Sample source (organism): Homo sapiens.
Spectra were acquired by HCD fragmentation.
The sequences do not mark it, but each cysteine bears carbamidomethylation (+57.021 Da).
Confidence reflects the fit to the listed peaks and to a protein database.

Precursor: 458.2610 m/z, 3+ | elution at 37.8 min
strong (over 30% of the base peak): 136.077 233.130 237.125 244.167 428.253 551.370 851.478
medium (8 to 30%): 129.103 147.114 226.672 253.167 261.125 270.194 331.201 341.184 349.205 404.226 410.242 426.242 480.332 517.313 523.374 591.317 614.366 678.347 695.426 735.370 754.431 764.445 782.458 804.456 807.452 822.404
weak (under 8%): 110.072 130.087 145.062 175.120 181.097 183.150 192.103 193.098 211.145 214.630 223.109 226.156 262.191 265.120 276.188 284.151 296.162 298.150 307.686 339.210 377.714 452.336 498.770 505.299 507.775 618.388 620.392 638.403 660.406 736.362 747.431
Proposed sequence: IRPLASGSYPSPK - 99%
Mods: none
Molecular formula: C62H101N17O18
Calculated mass: 1371.7510 Da
Precursor error: +7.4 ppm
Share of listed intensity explained: 55%
Bonds covered: 10 of 12
From protein: F-box only protein 42 (FBXO42, Q6P3S6)
Protein positions: 162-174
Protein's organism: Homo sapiens
Residues whose order the peaks leave open: I1-R2, P3-L4
Explained peaks:
y1: 147.114
y2: 244.167
y3: 331.201
y4: 428.253
y4 2+: 214.630
y5: 591.317
y5 2+: 296.162
y6: 678.347
y7: 735.370
y8: 822.404
b2: 270.194
b4: 480.332
b5: 551.370
b5 2+: 276.188
b6: 638.403
b7: 695.426
b8: 782.458
y1-H2O: 129.103
y1-NH3: 130.087
y2-H2O: 226.156
y4-H2O: 410.242
b2-NH3: 253.167
b3-H2O 2+: 175.120
b6-H2O: 620.392
b7-H2O 2+: 339.210
b8-H2O: 764.445
a4: 452.336
a5: 523.374
internal SG: 145.062
internal PL-CO: 183.150
internal PL: 211.145
internal YP-CO: 233.130
internal YP: 261.125
Y immonium: 136.077